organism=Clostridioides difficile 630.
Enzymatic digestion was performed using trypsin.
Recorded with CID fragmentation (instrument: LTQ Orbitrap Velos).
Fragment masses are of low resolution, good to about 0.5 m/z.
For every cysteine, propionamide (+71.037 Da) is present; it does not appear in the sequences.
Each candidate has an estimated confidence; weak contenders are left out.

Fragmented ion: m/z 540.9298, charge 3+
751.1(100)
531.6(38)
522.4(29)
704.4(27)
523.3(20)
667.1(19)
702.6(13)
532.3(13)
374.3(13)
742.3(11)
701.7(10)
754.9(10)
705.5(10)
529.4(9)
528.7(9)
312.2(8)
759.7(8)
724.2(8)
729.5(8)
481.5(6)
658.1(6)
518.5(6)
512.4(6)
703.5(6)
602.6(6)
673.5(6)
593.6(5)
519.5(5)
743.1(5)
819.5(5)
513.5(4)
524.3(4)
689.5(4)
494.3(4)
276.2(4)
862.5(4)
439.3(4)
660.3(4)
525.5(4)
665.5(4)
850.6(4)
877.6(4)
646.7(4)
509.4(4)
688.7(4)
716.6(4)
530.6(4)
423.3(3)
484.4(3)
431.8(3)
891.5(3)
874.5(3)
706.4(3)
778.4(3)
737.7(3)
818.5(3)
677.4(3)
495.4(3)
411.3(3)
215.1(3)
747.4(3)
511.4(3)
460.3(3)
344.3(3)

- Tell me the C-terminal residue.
  The residue is lysine (K).

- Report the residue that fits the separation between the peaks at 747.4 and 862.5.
  Gap of 115.1 observed, consistent with residue mass 115.0 for aspartate (D).

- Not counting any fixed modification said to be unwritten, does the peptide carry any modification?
  Nope.

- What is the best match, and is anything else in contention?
  CNEELVDTKLEEK
Conf.: 99%

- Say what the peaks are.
  276.2: y2
374.3: y6++
431.8: y7++
481.5: y8++
660.3: b5
667.1: y11++
742.3: b6-NH3
747.4: y6
862.5: y7
874.5: b7

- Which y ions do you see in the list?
  y2, y6, y7, y8 and y11.

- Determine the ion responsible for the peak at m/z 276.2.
  m/z 276.2, ion y2, the last 2 residues (EK), charge 1+.

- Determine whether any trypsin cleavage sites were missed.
  The number of missed sites is 1: after K9.

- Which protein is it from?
  Isoleucine--tRNA ligase (ileS, Q182V2), residues 785 to 797.